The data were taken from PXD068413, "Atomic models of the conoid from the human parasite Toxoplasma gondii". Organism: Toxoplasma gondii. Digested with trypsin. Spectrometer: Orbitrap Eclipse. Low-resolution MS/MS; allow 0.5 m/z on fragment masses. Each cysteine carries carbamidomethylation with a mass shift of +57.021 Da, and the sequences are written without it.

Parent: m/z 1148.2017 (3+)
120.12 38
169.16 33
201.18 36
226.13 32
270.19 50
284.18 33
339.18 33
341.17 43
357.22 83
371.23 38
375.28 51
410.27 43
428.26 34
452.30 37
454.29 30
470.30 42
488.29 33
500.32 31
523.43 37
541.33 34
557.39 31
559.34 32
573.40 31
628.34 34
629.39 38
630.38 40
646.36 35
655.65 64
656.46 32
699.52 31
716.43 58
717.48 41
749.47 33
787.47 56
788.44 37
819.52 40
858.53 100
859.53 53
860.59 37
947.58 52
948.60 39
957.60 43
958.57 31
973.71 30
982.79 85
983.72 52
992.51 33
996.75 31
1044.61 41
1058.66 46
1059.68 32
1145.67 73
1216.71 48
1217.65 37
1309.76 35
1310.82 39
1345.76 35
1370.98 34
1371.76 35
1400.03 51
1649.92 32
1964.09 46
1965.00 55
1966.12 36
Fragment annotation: 371.23 (y3+), 500.32 (y4+), 629.39 (y5+), 716.43 (y6+), 787.47 (y7+), 858.53 (y8+), 957.60 (y9+), 1058.66 (y10+), 1145.67 (y11+), 573.40 (y11++), 1216.71 (y12+), 1345.76 (y13+), 1964.09 (y19+), 982.79 (y19++), 655.65 (y19+++), 1370.98 (y27++), 375.28 (b4+), 488.29 (b5+), 559.34 (b6+), 646.36 (b7+), 120.12 (imm F), 788.44 (y7+ 13C), 859.53 (y8+ 13C), 958.57 (y9+ 13C), 1059.68 (y10+ 13C), 1217.65 (y12+ 13C), 1965.00 (y19+ 13C)
Interpretation: SSLSLASGPADFAAGFPAFSSEEASTVAASEEHSK, 99%
Modifications: none
Molecular formula: C149H224N38O56
Theoretical neutral mass: 3441.5848 Da
Share of listed intensity explained: 47%
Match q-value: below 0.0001
Observed mass: 3441.583 Da
Residues the ladder does not order: S1-S4, P9-F16, P17-E22, H33-K35